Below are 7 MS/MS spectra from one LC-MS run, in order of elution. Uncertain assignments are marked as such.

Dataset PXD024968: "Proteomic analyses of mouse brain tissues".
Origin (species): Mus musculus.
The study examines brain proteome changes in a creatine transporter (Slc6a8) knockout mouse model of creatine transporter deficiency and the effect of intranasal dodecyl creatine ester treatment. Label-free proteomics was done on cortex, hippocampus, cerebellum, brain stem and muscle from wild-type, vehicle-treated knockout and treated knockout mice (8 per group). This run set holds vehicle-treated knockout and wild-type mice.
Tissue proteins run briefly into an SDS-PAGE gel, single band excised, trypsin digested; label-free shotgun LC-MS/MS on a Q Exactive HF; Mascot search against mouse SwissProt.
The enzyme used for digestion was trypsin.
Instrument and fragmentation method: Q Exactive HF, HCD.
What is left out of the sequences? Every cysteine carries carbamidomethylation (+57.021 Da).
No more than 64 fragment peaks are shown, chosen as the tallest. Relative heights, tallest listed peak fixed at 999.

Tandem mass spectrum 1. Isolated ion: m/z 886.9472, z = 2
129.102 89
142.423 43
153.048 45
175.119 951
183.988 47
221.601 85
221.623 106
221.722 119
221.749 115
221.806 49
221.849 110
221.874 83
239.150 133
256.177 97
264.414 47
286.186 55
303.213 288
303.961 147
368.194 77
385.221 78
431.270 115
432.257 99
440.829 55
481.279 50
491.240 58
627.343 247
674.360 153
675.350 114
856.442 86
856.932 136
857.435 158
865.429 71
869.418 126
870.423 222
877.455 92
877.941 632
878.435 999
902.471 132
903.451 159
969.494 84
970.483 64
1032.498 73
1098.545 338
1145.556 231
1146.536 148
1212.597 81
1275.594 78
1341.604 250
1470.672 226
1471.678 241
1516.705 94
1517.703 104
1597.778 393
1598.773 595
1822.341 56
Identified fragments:
175.119,y1
303.213,y2
432.257,y3
675.350,y5
903.451,y7
1032.498,y8
1146.536,y9
1275.594,y10
1517.703,y12
256.177,b2
385.221,b3
627.343,b5
870.423,b7
969.494,b8
1098.545,b9
1212.597,b10
1341.604,b11
1470.672,b12
1598.773,b13
286.186,y2-17
239.150,b2-17
368.194,b3-17
481.279,b4-17
877.941,precursor-18^2
878.435,precursor-17^2
1471.678,b12 isotope
Best match: VRELENEVENEQ[Deamidated]KR
P(correct): 98%
Mass error: +5.5 ppm | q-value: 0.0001 | Taxon: Mus musculus

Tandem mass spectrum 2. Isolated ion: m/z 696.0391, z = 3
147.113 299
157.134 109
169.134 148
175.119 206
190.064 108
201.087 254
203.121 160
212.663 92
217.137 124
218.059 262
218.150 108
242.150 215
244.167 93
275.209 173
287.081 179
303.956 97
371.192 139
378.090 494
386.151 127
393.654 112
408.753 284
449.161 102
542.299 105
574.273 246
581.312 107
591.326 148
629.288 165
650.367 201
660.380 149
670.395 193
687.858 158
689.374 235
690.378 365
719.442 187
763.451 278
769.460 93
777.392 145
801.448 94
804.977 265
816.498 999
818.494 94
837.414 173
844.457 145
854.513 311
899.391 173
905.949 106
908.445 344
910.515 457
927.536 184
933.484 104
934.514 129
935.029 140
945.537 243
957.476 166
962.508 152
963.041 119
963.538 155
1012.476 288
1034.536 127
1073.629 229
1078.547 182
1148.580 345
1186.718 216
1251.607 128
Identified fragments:
147.113,y1
275.209,y2
719.442,y6
816.498,y7
408.753,y7^2
945.537,y8
1073.629,y9
1186.718,y10
769.460,y13^2
804.977,y14^2
854.513,y15^2
934.514,y16^2
963.041,y17^2
218.059,b2
378.090,b3
393.654,b7^2
899.391,b8
1012.476,b9
905.949,b16^2
927.536,y8-18
1251.607,b11-18
190.064,a2
542.299,int(PPTFV)
670.395,int(PPTFVK)
963.538,y17^2 isotope
Best match: CGCVATHLLKEPPTFVKK picked at isotope +1
P(correct): 99%
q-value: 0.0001 | Taxon: Mus musculus

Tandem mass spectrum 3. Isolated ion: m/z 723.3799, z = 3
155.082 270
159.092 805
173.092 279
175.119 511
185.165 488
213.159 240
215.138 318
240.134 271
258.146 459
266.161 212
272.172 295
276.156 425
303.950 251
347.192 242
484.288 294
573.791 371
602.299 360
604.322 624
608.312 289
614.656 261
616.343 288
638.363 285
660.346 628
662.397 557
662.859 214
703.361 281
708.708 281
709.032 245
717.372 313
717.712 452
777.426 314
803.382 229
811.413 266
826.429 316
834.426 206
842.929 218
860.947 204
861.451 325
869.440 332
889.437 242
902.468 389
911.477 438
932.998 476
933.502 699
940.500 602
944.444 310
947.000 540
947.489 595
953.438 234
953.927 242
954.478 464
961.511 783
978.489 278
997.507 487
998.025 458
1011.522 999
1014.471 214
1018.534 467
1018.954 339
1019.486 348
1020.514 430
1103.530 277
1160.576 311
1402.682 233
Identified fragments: none made
Best match: no peptide assigned

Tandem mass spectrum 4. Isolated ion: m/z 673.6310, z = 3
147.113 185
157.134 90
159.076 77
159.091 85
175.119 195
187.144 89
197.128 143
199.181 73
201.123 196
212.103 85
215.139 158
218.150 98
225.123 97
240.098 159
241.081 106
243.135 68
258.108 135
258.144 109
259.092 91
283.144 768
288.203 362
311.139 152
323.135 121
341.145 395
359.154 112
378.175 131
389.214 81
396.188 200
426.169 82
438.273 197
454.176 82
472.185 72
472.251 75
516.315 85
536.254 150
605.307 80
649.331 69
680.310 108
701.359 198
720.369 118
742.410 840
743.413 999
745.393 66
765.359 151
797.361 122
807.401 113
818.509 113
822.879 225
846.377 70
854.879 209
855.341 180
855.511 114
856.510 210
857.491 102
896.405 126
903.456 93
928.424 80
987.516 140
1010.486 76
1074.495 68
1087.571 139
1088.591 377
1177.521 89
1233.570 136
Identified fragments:
147.113,y1
218.150,y2
389.214,y4
536.254,y5
649.331,y6
720.369,y7
807.401,y8
680.310,y14^2
797.361,y16^2
854.879,y17^2
311.139,b2
426.169,b3
201.123,y2-17
472.251,y5-64
765.359,y16-64^2
822.879,y17-64^2
283.144,a2
Best match: YFDSFGDLSSASAIM[Oxidation]GNAK with a sodium ion in place of a proton (+21.982 Da); the site is not settled
P(correct): 90%

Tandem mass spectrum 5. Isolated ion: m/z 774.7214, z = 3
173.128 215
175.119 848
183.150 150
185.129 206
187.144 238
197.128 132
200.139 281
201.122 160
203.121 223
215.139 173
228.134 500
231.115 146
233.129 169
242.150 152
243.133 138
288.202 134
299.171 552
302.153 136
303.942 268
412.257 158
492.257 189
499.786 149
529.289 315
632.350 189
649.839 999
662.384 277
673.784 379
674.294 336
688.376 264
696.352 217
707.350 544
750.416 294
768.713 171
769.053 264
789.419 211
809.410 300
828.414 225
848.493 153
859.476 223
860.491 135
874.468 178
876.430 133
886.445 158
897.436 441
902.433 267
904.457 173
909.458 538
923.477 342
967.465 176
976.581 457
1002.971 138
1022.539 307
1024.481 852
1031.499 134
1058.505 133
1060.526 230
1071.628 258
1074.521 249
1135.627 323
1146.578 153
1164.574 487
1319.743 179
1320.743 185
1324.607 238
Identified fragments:
175.119,y1
750.416,y6
976.581,y8
649.839,y12^2
707.350,y13^2
897.436,y17^2
529.289,b4
909.458,b8
1024.481,b9
673.784,b13^2
1074.521,b20^2
768.713,precursor-18^3
769.053,precursor-18^3 isotope
Best match: VSWRPPADDGGADILGYILER, carrying a sodium ion in place of a proton (+21.982 Da) at an undetermined site
P(correct): 40%

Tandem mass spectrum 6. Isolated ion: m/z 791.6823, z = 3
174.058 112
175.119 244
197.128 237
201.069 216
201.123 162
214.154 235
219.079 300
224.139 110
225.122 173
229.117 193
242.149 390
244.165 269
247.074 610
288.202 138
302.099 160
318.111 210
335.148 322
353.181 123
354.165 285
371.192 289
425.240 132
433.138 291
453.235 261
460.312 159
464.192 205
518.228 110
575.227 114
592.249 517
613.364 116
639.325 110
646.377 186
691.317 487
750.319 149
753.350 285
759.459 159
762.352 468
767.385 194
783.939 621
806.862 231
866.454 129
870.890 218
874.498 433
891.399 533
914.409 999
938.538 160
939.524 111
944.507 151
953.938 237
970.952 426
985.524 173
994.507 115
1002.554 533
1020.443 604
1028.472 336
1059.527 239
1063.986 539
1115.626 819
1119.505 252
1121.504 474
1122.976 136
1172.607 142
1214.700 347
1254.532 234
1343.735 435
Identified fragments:
175.119,y1
335.148,y2
464.192,y3
592.249,y4
691.317,y5
762.352,y6
891.399,y7
1020.443,y8
1119.505,y9
750.319,y12^2
806.862,y13^2
870.890,y14^2
914.409,y15^2
970.952,y16^2
1028.472,y17^2
1063.986,y18^2
1121.504,y19^2
247.074,b2
318.111,b3
433.138,b4
1254.532,b11
575.227,y4-17
219.079,a2
201.123,int(LS)
214.154,int(QL-28)
229.117,int(DL)
242.149,int(QL)
302.099,int(DAD)
Best match: MDADLSQLQTEVEEAVQECR with a sodium ion in place of a proton (+21.982 Da); the site is not settled
P(correct): 90%
Taxon: Mus musculus

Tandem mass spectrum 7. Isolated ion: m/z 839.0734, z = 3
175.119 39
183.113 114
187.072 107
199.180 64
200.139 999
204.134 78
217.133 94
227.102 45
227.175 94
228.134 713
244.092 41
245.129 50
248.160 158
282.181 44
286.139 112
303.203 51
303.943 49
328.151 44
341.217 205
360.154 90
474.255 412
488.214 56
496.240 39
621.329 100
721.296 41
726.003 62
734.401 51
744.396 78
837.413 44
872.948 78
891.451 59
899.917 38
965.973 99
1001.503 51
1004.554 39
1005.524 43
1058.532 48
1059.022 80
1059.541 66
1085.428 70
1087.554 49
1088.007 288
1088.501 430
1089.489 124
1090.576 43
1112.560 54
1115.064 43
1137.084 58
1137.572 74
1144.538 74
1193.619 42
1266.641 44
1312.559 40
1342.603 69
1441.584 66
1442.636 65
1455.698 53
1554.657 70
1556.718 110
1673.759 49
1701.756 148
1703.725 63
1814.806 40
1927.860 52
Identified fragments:
248.160,y2
474.255,y4
621.329,y5
734.401,y6
1090.576,y9
1342.603,y11
1455.698,y12
1088.007,y18^2
1144.538,y19^2
228.134,b2
341.217,b3
899.917,y15-17^2
200.139,a2
199.180,int(II-28)
217.133,int(PF-28)
227.102,int(PE)
227.175,int(II)
244.092,int(DQ)
245.129,int(PF)
328.151,int(PET)
360.154,int(PFD)
488.214,int(PFDQ)
1088.501,y18^2 isotope
Best match: NIIPFDQMTIDDLNEIFPETK plus a sodium ion in place of a proton (+21.982 Da), site not determined
P(correct): 90%
Taxon: Mus musculus